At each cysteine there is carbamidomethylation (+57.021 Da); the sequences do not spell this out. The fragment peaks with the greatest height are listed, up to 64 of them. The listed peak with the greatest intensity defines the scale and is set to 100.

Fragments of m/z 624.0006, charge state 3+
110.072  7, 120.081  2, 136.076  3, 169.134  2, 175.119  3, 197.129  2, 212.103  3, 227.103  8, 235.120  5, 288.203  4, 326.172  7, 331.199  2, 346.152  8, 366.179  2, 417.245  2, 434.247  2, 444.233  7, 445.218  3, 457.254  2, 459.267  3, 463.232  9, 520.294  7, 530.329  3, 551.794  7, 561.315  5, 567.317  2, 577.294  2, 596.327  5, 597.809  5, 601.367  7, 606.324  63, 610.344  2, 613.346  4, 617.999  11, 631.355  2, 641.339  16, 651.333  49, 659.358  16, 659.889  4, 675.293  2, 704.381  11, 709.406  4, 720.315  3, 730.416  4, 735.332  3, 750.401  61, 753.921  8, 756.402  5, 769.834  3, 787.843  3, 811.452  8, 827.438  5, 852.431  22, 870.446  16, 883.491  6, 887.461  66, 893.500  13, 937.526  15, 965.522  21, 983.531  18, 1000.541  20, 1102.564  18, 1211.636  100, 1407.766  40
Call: HPEVPVPNLHVMMTLR
Estimated probability: 99%
Other contenders: n/a
Modified residues: none
Chemical formula: C83H136N24O21S2
Monoisotopic mass: 1868.9753 Da
Share of listed intensity explained: 83%
Bonds covered: 12 of 15
Protein: Ribosomal protein RPS10 (BN1205_055450, B9PX63)
Residues: 40-55
Observed mass: 1868.980 Da
Order not shown by the fragments: H1-P2, P5-V6, M13-T14
What each peak is: {"175.119": "y1", "288.203": "y2", "520.294": "y4", "651.333": "y5", "326.172": "y5++", "750.401": "y6", "887.461": "y7", "444.233": "y7++", "1000.541": "y8", "1211.636": "y10", "606.324": "y10++", "1407.766": "y12", "704.381": "y12++", "753.921": "y13++", "235.120": "b2", "463.232": "b4", "659.358": "b6", "756.402": "b7", "870.446": "b8", "983.531": "b9", "597.809": "y10-NH3++", "346.152": "b3-H2O", "445.218": "b4-H2O", "641.339": "b6-H2O", "852.431": "b8-H2O", "965.522": "b9-H2O", "551.794": "b10-H2O++", "631.355": "a6", "617.999": "precursor-H2O+++", "169.134": "internal-VP-CO", "197.129": "internal-VP", "212.103": "internal-PN", "227.103": "internal-PE", "561.315": "internal-PNLHV", "110.072": "imm. H"}

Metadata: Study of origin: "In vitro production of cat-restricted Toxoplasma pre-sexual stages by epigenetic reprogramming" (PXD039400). Species listed for the study: Homo sapiens and Toxoplasma gondii RH. Recorded for this sample: strain: RH AP2XII-1 mAID / AP2XI-2 mAID; material: infected human foreskin fibroblast cells; genotype: AP2XII-1 and AP2XI-2 conditional double knockdown (auxin-inducible degron); treatment: indole-3-acetic acid (AP2 depletion); time: 48 h; medium: DMEM with 10% fetal bovine serum. Cleaved with trypsin. What were the spectra measured on? Q Exactive HF.